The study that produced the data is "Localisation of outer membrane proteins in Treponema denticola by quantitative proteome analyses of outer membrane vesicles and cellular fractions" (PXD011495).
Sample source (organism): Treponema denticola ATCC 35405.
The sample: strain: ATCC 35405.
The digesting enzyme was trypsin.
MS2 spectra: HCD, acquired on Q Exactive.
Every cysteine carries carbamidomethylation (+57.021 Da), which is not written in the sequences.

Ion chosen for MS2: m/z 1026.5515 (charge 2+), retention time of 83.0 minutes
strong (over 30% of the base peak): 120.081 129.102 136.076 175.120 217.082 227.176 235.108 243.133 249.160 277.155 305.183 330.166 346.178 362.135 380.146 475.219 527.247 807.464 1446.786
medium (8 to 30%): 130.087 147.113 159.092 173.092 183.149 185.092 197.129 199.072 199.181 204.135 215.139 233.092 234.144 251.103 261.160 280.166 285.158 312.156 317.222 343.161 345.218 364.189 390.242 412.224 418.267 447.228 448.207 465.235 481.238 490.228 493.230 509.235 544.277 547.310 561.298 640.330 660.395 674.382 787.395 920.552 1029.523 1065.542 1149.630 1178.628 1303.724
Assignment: LYSELPSLNDIFLELTGK, 99%
Mods: none; Chemical formula: C95H150N20O30; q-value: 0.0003; Protein: ABC transporter, ATP-binding protein (TDE_0694, Q73PV2); Position in protein: 289-306; Residues the ladder does not order: L1-Y2, P6-D10
Interpreted peaks: 120.081 [imm(F)]; 129.102 [y(1)-H2O]; 130.087 [y(1)-NH3]; 136.076 [imm(Y)]; 147.113 [y(1)]; 185.092 [internal PS]; 197.129 [internal LT-H2O]; 199.072 [internal SE-H2O]; 204.135 [y(2)]; 215.139 [internal LT]; 217.082 [internal SE]; 233.092 [internal YS-H2O]; 243.133 [internal EL]; 249.160 [a(2)]; 251.103 [internal YS]; 261.160 [internal IF]; 277.155 [b(2)]; 305.183 [y(3)]; 312.156 [internal SEL-H2O]; 330.166 [internal SEL]; 343.161 [internal LND]; 346.178 [b(3)-H2O]; 362.135 [internal YSE-H2O]; 364.189 [b(3)]; 380.146 [internal YSE]; 418.267 [y(4)]; 465.235 [a(4)]; 475.219 [b(4)-H2O]; 490.228 [internal NDIF]; 493.230 [b(4)]; 527.247 [internal PSLND]; 547.310 [y(5)]; 640.330 [internal PSLNDI]; 660.395 [y(6)]; 807.464 [y(7)]; 920.552 [y(8)]; 1446.786 [y(13)]